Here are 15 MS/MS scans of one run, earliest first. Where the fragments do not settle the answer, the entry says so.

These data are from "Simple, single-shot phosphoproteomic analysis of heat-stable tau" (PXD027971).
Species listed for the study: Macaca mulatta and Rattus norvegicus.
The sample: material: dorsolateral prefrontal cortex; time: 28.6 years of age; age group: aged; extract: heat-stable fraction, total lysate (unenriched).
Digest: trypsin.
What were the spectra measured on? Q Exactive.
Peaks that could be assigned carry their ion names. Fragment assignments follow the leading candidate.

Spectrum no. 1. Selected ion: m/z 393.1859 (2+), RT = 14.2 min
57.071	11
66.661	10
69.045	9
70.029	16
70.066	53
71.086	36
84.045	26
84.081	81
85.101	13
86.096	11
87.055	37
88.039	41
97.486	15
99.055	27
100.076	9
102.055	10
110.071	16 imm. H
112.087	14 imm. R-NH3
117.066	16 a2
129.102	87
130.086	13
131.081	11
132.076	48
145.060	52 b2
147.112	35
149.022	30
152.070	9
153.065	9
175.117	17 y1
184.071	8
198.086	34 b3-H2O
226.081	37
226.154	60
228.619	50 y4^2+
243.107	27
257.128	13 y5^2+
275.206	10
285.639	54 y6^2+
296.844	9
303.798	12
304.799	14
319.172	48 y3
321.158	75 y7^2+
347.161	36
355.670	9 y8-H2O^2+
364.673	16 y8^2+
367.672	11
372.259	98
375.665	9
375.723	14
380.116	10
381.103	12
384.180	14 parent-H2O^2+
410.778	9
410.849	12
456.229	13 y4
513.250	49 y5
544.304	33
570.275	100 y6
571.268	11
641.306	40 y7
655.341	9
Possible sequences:
#1 GSAGGHGSR (very strong)
Modified residues: none
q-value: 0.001
Order taken from the database: G7-S8

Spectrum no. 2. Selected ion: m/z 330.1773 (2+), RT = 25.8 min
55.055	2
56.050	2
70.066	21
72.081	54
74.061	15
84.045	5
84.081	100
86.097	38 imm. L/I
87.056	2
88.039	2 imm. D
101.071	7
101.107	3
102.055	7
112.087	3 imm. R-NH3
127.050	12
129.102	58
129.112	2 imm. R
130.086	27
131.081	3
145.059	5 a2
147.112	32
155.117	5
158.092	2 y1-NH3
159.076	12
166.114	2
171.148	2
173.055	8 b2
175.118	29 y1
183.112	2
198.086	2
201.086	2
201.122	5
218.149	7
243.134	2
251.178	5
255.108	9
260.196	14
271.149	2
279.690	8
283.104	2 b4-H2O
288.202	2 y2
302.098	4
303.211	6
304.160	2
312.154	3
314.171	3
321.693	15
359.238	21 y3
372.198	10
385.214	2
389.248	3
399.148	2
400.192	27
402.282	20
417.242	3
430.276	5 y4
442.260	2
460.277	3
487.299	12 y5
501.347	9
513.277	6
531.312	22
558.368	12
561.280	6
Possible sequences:
#1 GDGAALR (very strong)
Modified residues: none
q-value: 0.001
Order taken from the database: G1-D2

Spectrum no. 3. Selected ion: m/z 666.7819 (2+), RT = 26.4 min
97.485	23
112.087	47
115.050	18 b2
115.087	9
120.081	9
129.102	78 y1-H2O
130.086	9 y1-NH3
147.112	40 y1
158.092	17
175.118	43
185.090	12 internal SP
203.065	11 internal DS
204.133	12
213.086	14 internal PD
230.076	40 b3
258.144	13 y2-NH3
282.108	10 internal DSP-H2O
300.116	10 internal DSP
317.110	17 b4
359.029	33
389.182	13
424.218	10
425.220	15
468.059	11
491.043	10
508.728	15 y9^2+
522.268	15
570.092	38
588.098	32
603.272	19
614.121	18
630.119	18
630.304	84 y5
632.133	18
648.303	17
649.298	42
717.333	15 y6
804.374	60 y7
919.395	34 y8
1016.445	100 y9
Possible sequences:
#1 GGDSPDSSPEEQK (very strong)
Modified residues: none
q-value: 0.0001
Order taken from the database: P9-Q12

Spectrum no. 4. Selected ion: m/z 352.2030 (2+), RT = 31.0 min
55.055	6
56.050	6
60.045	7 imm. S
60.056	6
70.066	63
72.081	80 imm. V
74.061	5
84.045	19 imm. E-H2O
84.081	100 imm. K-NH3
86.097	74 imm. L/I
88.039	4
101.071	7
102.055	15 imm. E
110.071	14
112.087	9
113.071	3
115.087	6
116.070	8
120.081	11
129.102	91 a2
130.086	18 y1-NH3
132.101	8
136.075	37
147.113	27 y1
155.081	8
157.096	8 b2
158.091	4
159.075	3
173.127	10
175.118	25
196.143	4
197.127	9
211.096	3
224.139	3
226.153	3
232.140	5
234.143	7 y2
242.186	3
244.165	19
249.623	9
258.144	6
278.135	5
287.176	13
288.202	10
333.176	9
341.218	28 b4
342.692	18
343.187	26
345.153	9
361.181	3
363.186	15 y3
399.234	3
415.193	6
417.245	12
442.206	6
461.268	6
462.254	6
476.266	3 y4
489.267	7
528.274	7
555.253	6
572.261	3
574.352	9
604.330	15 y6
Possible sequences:
#1 VGALESK (very strong)
Modified residues: none
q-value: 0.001
Order taken from the database: none

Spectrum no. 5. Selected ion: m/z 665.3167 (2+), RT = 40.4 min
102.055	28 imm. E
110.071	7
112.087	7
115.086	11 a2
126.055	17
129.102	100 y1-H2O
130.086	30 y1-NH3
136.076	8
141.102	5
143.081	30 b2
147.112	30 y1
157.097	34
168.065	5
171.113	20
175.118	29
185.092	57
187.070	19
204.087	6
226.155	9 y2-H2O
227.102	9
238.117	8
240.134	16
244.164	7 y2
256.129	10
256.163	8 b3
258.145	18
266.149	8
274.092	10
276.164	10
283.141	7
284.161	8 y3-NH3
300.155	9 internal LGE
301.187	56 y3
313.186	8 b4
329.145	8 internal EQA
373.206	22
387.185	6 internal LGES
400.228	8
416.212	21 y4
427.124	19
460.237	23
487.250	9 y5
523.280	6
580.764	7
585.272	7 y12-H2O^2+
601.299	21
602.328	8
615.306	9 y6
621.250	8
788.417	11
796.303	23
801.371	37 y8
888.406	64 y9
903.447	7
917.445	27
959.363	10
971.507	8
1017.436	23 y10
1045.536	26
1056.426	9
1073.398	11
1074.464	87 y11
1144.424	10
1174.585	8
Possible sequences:
#1 AALGESGEQADGPK (very strong)
Modified residues: none
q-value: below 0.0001
Protein: Protein tyrosine phosphatase receptor type N2 (PTPRN2, F6UWH5)
Organism: Macaca mulatta
Order taken from the database: G7-E8

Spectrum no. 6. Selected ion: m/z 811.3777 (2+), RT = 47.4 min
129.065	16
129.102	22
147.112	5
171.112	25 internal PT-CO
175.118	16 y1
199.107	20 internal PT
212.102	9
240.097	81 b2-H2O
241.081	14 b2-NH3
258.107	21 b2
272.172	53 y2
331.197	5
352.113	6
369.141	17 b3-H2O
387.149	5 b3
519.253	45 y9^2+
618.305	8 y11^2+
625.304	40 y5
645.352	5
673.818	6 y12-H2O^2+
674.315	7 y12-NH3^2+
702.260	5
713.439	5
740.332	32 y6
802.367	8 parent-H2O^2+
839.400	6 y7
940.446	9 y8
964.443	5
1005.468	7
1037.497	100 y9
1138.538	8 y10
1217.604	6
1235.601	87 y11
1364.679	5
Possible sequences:
#1 EQEPTPTVDSHEPR (very strong)
Modified residues: none
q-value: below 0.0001
Order taken from the database: E1-Q2, S10-E12

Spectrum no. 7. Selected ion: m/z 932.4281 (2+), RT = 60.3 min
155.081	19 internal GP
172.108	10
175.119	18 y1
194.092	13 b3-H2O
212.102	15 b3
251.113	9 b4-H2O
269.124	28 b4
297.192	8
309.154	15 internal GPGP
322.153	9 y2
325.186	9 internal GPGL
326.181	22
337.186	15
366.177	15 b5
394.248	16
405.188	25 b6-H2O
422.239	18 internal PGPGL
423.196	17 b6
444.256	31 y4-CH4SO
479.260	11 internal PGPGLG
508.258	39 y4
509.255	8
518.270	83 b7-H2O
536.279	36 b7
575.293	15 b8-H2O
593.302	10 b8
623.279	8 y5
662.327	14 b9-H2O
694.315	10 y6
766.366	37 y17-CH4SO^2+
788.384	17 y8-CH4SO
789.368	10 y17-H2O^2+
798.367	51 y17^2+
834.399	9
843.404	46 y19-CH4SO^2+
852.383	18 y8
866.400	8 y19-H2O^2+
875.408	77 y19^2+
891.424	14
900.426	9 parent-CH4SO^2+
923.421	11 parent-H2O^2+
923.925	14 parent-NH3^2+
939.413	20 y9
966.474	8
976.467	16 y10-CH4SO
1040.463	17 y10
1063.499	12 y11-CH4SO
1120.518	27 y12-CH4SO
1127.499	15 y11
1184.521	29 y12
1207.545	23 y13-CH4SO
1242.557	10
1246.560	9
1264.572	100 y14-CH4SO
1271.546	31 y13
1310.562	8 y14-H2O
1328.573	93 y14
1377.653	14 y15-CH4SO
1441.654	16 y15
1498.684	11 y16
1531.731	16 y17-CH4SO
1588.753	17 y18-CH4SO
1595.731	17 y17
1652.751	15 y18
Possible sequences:
#1 GGPGPGLGSGSTSGTADSVM(+15.99)R (very strong)
Modified residues: oxidation on M20
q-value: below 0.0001
Protein: Microtubule associated protein 6 (MAP6, A0A5F8AFI8)
Organism: Macaca mulatta
Order taken from the database: G14-T15, S18-V19

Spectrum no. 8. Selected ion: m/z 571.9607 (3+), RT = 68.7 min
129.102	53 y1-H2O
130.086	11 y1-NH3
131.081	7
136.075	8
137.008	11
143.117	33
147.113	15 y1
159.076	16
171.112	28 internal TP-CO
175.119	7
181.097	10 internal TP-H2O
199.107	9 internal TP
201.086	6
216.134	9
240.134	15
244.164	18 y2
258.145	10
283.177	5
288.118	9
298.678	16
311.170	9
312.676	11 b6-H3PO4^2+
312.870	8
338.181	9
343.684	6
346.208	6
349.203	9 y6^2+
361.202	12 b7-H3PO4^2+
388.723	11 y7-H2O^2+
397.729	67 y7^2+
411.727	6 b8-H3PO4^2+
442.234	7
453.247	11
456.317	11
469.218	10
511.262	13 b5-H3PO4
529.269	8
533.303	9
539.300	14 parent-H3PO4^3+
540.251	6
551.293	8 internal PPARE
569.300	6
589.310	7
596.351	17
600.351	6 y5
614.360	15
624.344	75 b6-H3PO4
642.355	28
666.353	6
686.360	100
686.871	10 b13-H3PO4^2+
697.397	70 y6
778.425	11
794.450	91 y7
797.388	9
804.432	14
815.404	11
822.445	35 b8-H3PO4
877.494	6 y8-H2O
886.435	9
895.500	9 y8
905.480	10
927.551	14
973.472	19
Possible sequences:
#1 S(+79.97)RTPSLPTPPAREPK (weak)
#2 SRTPSLPT(+79.97)PPAREPK (very weak)
#3 SRTPS(+79.97)LPTPPAREPK (very weak)
The fragments leave the site open.
Protein: Microtubule-associated protein tau (MAPT, P57786)
Organism: Macaca mulatta

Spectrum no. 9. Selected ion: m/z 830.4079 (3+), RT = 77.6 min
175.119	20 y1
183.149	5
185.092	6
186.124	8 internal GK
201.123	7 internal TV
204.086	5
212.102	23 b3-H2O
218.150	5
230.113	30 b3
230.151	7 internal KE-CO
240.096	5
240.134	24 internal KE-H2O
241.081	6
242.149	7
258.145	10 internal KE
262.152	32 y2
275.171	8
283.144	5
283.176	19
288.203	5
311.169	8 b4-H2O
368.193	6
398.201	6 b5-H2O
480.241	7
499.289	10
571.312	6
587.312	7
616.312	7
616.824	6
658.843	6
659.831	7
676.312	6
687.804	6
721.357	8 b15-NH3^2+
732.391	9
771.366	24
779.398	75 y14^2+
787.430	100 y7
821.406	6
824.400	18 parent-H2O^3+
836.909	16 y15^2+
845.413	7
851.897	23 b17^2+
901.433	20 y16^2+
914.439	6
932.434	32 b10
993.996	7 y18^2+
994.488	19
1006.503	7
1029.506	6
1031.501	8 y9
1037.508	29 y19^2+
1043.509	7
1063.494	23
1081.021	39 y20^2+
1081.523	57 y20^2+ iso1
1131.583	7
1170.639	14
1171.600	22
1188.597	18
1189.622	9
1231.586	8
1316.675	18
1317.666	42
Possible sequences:
#1 AGTVSSGKEDPVSSREDPISVESR (strong)
Modified residues: none
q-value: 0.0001
Protein: G protein-regulated inducer of neurite outgrowth 1 (GPRIN1, H9FPJ5)
Organism: Macaca mulatta
Order taken from the database: A1-T3, G7-K8, P11-R15, E16-D17, P18-E22

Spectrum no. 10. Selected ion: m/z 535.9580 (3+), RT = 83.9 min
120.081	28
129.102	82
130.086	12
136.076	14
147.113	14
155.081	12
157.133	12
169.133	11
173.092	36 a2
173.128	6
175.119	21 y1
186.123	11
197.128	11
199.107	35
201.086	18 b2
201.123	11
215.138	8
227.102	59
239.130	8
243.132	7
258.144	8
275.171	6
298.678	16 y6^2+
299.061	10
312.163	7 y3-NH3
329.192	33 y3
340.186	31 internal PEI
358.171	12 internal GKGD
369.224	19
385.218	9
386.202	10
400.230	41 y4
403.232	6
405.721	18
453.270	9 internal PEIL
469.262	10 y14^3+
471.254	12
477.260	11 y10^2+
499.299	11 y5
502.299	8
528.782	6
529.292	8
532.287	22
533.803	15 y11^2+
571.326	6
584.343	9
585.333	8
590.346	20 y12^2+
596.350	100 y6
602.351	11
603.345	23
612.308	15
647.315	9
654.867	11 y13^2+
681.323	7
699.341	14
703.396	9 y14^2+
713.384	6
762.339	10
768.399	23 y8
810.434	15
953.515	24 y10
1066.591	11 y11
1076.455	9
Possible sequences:
#1 AEPEILGKGDPVAPGR (very strong)
Modified residues: none
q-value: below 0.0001
Protein: G protein-regulated inducer of neurite outgrowth 1 (GPRIN1, H9FPJ5)
Organism: Macaca mulatta
Order taken from the database: A1-E2, G7-K8, G9-D10, P14-G15

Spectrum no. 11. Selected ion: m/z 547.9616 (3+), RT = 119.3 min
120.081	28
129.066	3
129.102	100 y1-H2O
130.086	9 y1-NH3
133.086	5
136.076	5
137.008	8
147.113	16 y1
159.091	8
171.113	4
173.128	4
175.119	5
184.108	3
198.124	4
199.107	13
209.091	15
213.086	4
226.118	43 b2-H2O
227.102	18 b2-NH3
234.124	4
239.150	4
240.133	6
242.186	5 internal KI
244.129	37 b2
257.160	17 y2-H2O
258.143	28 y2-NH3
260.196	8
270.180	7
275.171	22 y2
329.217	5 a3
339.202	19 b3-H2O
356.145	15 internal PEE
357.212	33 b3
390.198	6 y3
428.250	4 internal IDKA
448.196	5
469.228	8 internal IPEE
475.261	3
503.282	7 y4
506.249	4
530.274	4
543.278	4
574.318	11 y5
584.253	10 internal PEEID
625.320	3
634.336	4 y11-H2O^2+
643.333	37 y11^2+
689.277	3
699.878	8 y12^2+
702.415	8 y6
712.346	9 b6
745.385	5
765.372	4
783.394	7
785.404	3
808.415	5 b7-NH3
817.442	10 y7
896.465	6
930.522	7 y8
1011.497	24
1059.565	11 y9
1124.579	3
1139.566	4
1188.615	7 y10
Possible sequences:
#1 DKIPEEIDKALDQK (very strong)
Modified residues: none
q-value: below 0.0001
Order taken from the database: D1-K2

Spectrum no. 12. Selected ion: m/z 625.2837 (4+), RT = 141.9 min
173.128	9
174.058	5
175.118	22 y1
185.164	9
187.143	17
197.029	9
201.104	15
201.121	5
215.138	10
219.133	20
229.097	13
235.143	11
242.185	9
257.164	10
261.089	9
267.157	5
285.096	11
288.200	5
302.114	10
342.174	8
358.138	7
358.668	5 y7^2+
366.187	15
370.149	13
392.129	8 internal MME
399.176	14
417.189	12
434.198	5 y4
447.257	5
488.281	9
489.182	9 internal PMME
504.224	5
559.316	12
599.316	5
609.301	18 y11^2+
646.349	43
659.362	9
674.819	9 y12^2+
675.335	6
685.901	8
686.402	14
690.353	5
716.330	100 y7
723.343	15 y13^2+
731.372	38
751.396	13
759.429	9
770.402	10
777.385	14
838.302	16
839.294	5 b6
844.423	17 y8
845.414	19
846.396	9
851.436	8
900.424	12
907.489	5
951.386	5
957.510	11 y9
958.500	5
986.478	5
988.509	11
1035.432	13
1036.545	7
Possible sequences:
#1 IC(+57.02)ANHY(+79.97)ITPMMELKPNAGSDR (moderate)
#2 IC(+57.02)ANHYIT(+79.97)PMMELKPNAGSDR (very weak)
The fragments leave the site open.

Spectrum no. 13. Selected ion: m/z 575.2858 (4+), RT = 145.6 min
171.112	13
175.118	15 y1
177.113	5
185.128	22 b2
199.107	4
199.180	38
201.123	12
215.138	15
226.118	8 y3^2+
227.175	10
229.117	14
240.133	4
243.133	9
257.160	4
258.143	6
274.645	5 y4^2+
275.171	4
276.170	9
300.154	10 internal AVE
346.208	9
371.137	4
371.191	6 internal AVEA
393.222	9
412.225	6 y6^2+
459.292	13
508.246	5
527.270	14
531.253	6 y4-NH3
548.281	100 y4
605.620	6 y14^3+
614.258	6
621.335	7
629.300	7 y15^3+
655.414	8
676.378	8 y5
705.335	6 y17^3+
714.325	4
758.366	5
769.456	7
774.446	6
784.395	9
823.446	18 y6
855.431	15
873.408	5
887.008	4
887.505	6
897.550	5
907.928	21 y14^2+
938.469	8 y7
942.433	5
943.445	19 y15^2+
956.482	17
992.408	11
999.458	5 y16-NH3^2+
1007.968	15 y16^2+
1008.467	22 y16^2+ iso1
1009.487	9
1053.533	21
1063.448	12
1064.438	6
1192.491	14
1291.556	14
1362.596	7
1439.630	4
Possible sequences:
#1 IAVEAPMREEYADFKPFER (very strong)
Modified residues: none
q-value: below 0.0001
Order taken from the database: I1-A2, P6-A12, F17-E18
Likely interfering peptide: LILEQMQKDPQALSEHLKNPVIAQK [z=5] - 227.175 is b2, 275.171 is y2, 346.208 is y3, 459.292 is y4, 655.414 is y6, 769.456 is y7, 897.550 is y8

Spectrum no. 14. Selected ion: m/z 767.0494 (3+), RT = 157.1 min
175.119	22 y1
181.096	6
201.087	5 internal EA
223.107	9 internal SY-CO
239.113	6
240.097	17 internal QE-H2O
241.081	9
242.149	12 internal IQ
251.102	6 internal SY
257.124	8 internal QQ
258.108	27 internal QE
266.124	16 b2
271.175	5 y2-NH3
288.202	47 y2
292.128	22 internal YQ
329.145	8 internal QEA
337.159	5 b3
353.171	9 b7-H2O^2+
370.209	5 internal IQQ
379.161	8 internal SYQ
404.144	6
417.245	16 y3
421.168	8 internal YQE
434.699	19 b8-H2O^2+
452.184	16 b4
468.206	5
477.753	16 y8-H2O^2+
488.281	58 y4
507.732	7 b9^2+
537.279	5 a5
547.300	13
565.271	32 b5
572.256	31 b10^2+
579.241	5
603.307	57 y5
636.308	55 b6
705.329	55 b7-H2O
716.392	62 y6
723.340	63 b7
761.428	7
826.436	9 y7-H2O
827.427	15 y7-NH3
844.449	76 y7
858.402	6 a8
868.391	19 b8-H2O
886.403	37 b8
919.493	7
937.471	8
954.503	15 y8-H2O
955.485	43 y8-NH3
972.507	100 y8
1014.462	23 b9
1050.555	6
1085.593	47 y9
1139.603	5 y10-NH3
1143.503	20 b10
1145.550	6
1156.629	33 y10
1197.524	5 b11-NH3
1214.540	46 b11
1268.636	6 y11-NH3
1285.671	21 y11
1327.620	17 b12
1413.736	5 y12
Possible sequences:
#1 HQADIASYQEAIQQLDAELR (very strong)
Modified residues: none
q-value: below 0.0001
Order taken from the database: H1-Q2

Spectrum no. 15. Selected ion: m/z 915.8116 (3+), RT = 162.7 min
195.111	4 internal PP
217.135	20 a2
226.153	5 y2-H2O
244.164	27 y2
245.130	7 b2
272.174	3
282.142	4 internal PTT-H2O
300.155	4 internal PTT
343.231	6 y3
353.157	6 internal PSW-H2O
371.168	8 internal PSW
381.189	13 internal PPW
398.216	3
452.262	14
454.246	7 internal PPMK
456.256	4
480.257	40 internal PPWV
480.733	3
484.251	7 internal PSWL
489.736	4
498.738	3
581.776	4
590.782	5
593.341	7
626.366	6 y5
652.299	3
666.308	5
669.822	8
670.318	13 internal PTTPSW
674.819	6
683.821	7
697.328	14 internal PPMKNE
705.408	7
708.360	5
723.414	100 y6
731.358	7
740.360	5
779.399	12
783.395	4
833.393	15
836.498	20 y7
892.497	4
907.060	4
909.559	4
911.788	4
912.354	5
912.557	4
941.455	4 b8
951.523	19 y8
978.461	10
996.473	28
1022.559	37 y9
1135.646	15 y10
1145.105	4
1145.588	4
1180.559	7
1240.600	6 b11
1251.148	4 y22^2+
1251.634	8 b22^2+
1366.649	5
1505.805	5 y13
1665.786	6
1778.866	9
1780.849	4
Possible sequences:
#1 LMPPMKNEPTTPSWLADIPPWVPK (strong)
Modified residues: none
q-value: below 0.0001
Order taken from the database: L1-M2, P3-E8, P9-T11, P12-W14, P20-W21, P23-K24